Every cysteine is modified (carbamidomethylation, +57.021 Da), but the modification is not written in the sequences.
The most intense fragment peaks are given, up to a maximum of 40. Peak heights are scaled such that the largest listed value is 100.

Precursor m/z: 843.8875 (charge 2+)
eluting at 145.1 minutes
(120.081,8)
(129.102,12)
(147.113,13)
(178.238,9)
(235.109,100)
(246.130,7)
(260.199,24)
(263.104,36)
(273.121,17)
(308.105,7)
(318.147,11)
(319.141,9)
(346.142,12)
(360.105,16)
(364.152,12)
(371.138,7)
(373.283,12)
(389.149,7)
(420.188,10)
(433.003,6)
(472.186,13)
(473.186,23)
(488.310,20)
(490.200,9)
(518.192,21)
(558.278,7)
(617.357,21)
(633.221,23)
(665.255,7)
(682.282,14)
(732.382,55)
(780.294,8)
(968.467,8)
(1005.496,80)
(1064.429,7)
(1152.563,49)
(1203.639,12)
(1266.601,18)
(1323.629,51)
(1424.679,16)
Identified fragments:
- y1 +K, 147.113
- y2 +L, 260.199
- y3 +I, 373.283
- y4 +D, 488.310
- y5 +E, 617.357
- y6 +D, 732.382
- y8 +CI, 1005.496
- y9 +F, 1152.563
- y10 +N, 1266.601
- y11 +G, 1323.629
- y12 +T, 1424.679
- b2 +DF, 263.104
- b3 +T, 364.152
- b6 +GNF, 682.282
- y1-H2O, 129.102
- b3-H2O, 346.142
- b5-NH3, 518.192
- b6-NH3, 665.255
- a2, 235.109
- internal TGN, 273.121
- internal FC, 308.105
- internal GNF, 319.141
- internal DED, 360.105
- internal CID, 389.149
- internal FTGN, 420.188
- internal IDED, 473.186
- imm F, 120.081
What it could be: {"DFTGNFCIDEDILK": "confident, 99%"}
Modified residues: only the fixed ones; Chemical formula: C74H111N17O26S; Calculated mass: 1685.7607 Da; Precursor mass error: -0.1 ppm; Protein match: Hydroxysteroid dehydrogenase-like protein 2 (dhs-6, Q09979); Position in protein: 238-251; Species: Caenorhabditis elegans; Measured neutral mass: 1685.760 Da; Residues whose order the peaks leave open: D1-F2, C7-I8

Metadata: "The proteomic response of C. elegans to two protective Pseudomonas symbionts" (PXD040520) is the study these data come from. Sample organism: Caenorhabditis elegans. Conditions of this sample: material: whole body; genotype: wild type; treatment: Pseudomonas lurida MYb11; time: 12 h post L4 (young adult); medium: peptone-free medium plates. Enzyme: trypsin. Acquired on Orbitrap Fusion Lumos with HCD.